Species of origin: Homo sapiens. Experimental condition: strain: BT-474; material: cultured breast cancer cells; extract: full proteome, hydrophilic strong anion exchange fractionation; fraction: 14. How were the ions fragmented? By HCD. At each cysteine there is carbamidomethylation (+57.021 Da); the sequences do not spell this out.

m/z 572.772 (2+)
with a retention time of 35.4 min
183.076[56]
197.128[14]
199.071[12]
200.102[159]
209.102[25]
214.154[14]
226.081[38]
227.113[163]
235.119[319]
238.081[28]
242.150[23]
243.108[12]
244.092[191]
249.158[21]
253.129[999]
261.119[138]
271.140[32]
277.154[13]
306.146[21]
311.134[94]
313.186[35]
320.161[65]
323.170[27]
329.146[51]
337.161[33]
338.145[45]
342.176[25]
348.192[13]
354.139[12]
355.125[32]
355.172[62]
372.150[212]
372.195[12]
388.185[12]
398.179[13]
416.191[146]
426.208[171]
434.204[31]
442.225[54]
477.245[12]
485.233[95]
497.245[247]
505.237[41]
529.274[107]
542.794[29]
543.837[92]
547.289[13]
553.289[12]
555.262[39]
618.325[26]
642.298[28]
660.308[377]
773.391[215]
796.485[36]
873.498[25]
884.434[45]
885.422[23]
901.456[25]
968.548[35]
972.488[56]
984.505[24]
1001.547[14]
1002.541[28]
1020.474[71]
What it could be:
1) [Carbamyl]-EAQLYAAQAH (confident)
Intensity explained: 42%; Bond coverage: 8 of 9; Precursor neutral mass: 1143.529 Da; Order taken from the database: A9-H10
Peak assignments:
183.076[56] (?)
197.128[14] (?)
199.071[12] (?)
200.102[159] (?)
209.102[25] (y2-H2O)
214.154[14] (?)
226.081[38] (b2-H2O)
227.113[163] (y2)
235.119[319] (?)
238.081[28] (?)
242.150[23] (?)
243.108[12] (?)
244.092[191] (b2)
249.158[21] (?)
253.129[999] (?)
261.119[138] (?)
271.140[32] (int AAQ)
277.154[13] (?)
306.146[21] (int YAA)
311.134[94] (?)
313.186[35] (int AQL)
320.161[65] (?)
323.170[27] (?)
329.146[51] (?)
337.161[33] (y3-H2O)
338.145[45] (y3-NH3)
342.176[25] (int AAQA)
348.192[13] (int LYA)
354.139[12] (b3-H2O)
355.125[32] (b3-NH3)
355.172[62] (y3)
372.150[212] (b3)
372.195[12] (?)
388.185[12] (?)
398.179[13] (?)
416.191[146] (?)
426.208[171] (y4)
434.204[31] (int YAAQ)
442.225[54] (?)
477.245[12] (?)
485.233[95] (b4)
497.245[247] (y5)
505.237[41] (?)
529.274[107] (?)
542.794[29] (?)
543.837[92] (?)
547.289[13] (?)
553.289[12] (?)
555.262[39] (?)
618.325[26] (?)
642.298[28] (?)
660.308[377] (y6)
773.391[215] (y7)
796.485[36] (?)
873.498[25] (?)
884.434[45] (?)
885.422[23] (?)
901.456[25] (y8)
968.548[35] (?)
972.488[56] (y9)
984.505[24] (?)
1001.547[14] (?)
1002.541[28] (?)
1020.474[71] (?)